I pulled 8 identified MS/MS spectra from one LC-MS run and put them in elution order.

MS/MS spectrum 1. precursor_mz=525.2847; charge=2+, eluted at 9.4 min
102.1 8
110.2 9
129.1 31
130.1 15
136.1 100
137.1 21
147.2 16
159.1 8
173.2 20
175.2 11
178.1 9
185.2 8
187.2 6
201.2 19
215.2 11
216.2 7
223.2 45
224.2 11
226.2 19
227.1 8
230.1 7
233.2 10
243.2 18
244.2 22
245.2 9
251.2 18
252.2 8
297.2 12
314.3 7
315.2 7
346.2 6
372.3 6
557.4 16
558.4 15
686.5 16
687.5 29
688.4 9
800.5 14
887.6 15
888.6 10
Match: YSIEANKPK (prob. 0.99)
Elemental formula: C47H76N12O15
Cleavages seen: 6 of 8
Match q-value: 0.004
Taxon: Apis mellifera
Assignments: 129.1 y1-H2O, 147.2 y1, 223.2 a2, 226.2 y2-H2O, 233.2 b2-H2O, 244.2 y2, 251.2 b2, 346.2 b3-H2O, 372.3 y3, 557.4 y5, 686.5 y6

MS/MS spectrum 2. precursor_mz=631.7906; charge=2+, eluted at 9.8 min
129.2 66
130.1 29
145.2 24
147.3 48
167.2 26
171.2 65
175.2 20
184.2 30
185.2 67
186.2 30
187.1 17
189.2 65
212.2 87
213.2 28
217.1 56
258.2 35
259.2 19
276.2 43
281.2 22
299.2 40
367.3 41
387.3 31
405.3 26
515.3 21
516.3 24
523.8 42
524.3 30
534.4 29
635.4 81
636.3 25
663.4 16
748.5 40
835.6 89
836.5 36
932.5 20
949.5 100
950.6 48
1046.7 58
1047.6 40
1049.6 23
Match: TDPNSLTEEEK (prob. 0.99)
Elemental formula: C51H83N13O24
Cleavages seen: 9 of 10
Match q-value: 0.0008
Taxon: Apis mellifera
Assignments: 129.2 y1-H2O, 147.3 y1, 189.2 a2, 217.1 b2, 276.2 y2, 405.3 y3, 515.3 b5, 516.3 y4-H2O, 523.8 y9++, 534.4 y4, 635.4 y5, 636.3 y5 isotope, 748.5 y6, 835.6 y7, 836.5 y7 isotope, 932.5 y8-NH3, 949.5 y8, 950.6 y8 isotope, 1046.7 y9, 1047.6 y9 isotope

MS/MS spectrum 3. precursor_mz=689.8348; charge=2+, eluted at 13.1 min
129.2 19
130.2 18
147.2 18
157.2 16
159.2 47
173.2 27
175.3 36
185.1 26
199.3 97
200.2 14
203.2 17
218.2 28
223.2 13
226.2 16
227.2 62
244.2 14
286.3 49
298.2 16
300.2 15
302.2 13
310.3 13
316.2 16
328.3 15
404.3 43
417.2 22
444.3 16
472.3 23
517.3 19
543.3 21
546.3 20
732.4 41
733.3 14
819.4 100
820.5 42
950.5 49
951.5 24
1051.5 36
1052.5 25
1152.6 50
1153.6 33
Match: LLTTMSGEENQR (prob. 0.99)
Elemental formula: C55H95N17O22S
Cleavages seen: 8 of 11
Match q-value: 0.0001
Taxon: Apis mellifera
Assignments: 157.2 y1-H2O, 175.3 y1, 199.3 a2, 227.2 b2, 286.3 y2-NH3, 300.2 a3, 310.3 b3-H2O, 328.3 b3, 417.2 y3, 517.3 y9-H2O++, 543.3 b5-NH3, 546.3 y4, 732.4 y6, 733.3 y6 isotope, 819.4 y7, 820.5 y7 isotope, 950.5 y8, 951.5 y8 isotope, 1051.5 y9, 1052.5 y9 isotope, 1152.6 y10, 1153.6 y10 isotope

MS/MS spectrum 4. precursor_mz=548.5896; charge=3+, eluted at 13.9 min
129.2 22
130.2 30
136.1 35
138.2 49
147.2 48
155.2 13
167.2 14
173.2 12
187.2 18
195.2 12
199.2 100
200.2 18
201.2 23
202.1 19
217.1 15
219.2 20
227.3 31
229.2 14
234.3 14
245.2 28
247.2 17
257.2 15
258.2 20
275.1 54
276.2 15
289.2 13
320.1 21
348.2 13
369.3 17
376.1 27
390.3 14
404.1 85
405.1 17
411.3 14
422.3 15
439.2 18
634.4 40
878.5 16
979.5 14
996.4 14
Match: LIDEGHEDSPEFQK (prob. 0.99)
Elemental formula: C71H106N18O27
Cleavages seen: 6 of 13
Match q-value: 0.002
Assignments: 130.2 y1-NH3, 138.2 y2++, 147.2 y1, 199.2 a2, 227.3 b2, 257.2 y2-H2O, 258.2 y2-NH3, 275.1 y2, 404.1 y3-H2O, 405.1 y3-H2O isotope, 422.3 y3, 979.5 y8, 996.4 b9

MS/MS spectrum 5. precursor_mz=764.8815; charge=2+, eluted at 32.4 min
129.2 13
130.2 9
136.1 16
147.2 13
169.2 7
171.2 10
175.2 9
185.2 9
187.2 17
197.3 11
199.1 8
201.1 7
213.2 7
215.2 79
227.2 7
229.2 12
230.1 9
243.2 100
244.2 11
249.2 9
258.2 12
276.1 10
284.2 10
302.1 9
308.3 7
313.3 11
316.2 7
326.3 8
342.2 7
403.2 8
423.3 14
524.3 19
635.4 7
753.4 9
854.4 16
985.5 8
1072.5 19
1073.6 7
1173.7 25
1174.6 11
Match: LEITSMTTQTFEK (prob. 0.99)
Elemental formula: C66H109N15O24S
Cleavages seen: 10 of 12
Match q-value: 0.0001
Taxon: Apis mellifera
Assignments: 129.2 y1-H2O, 147.2 y1, 215.2 a2, 243.2 b2, 258.2 y2-H2O, 276.1 y2, 423.3 y3, 524.3 y4, 635.4 y5-NH3, 753.4 y6, 854.4 y7, 985.5 y8, 1072.5 y9, 1073.6 y9 isotope, 1173.7 y10, 1174.6 y10 isotope

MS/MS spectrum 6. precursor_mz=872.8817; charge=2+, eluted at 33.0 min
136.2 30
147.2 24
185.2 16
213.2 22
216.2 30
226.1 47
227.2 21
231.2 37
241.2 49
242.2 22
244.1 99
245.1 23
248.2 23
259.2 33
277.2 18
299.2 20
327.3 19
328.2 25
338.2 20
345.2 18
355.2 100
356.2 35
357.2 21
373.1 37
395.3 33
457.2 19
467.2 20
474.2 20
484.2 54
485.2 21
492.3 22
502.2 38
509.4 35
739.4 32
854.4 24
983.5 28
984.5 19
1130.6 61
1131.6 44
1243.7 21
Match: EENEIFEDTENFTK (prob. 0.99)
Elemental formula: C75H109N17O31
Cleavages seen: 11 of 13
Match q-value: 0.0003
Taxon: Apis mellifera
Assignments: 147.2 y1, 231.2 a2, 241.2 b2-H2O, 248.2 y2, 259.2 b2, 345.2 a3, 355.2 b3-H2O, 356.2 b3-H2O isotope, 373.1 b3, 395.3 y3, 474.2 a4, 484.2 b4-H2O, 492.3 y4-NH3 or y8++, 502.2 b4, 509.4 y4, 739.4 y6, 854.4 y7, 983.5 y8, 984.5 y8 isotope, 1130.6 y9, 1131.6 y9 isotope, 1243.7 y10

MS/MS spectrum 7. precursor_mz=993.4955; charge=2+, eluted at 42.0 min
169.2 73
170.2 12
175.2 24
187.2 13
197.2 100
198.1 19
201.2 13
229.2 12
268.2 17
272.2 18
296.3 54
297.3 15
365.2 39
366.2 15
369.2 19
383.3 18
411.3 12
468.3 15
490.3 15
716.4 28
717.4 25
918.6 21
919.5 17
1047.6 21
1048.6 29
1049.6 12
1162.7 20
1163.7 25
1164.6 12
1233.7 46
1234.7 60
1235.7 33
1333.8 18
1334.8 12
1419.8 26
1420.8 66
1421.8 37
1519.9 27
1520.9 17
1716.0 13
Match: DGVPVVSVADETTPELAMR (prob. 0.99)
Elemental formula: C84H140N22O31S
Cleavages seen: 11 of 18
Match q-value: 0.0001
Taxon: Apis mellifera
Assignments: 175.2 y1, 272.2 b3, 369.2 b4, 468.3 b5, 490.3 y4, 716.4 y6, 918.6 y8, 1047.6 y9, 1162.7 y10, 1233.7 y11, 1419.8 y13

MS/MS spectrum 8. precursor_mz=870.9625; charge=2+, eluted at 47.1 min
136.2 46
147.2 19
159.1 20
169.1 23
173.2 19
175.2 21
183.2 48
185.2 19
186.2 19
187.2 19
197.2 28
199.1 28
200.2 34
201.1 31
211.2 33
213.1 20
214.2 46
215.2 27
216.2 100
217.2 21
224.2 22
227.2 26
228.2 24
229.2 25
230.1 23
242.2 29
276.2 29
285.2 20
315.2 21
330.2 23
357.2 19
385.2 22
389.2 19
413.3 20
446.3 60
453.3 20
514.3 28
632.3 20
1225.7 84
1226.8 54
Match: TNVPLLETGIAWPSDK (prob. 0.90)
Elemental formula: C79H125N19O25
Cleavages seen: 5 of 15
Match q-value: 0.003
Taxon: Apis mellifera
Assignments: 147.2 y1, 159.1 immonium W, 199.1 b2-NH3, 216.2 b2, 315.2 b3, 446.3 y4, 632.3 y5

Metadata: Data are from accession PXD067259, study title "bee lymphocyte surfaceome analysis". Organism(s): Apis mellifera. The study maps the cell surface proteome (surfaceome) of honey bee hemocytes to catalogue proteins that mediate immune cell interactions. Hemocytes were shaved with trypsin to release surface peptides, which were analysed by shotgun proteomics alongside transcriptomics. The peptides result from digestion with trypsin. Fragmentation was carried out by HCD, with Orbitrap Exploris 240 as the instrument. Fragment m/z values are accurate only to about 0.5.